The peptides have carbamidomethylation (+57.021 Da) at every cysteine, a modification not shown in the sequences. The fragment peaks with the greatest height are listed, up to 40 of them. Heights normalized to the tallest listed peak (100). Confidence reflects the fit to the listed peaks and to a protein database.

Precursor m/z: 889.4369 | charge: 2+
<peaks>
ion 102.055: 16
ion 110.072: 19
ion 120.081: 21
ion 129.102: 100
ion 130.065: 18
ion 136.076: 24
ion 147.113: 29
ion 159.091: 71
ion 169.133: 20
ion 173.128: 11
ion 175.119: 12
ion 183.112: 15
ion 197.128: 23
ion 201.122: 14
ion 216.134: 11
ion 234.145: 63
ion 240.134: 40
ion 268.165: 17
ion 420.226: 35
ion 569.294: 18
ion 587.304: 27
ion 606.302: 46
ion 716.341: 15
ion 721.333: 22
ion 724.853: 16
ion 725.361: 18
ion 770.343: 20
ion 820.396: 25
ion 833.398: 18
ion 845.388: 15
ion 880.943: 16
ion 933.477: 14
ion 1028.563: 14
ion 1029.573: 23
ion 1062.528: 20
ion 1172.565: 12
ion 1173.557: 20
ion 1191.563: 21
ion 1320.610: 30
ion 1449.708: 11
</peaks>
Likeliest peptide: LSEKEEEIVDWWSK
How sure: 0.99
Runners-up: none in contention
Modified residues: none
Chemical formula: C81H120N18O27
Share of listed intensity explained: 70%
From protein: Myoferlin (Myof, Q69ZN7)
Protein's organism: Mus musculus
Observed mass: 1776.859 Da
Order taken from the database: L1-S2
Identified fragments: 102.055 = immonium E | 129.102 = y1-H2O+ | 147.113 = y1+ | 159.091 = immonium W | 173.128 = a2+ | 183.112 = b2-H2O+ | 201.122 = b2+ | 216.134 = y2-H2O+ | 234.145 = y2+ | 420.226 = y3+ | 569.294 = b5-H2O+ | 587.304 = b5+ | 606.302 = y4+ | 716.341 = b6+ | 721.333 = y5+ | 724.853 = y11++ | 725.361 = y11++ iso1 | 820.396 = y6+ | 845.388 = b7+ | 933.477 = y7+ | 1062.528 = y8+ | 1172.565 = b10+ | 1173.557 = y9-H2O+ | 1191.563 = y9+ | 1320.610 = y10+

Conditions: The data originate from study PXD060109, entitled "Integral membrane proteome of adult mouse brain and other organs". The sample was taken from Mus musculus. Protease: trypsin.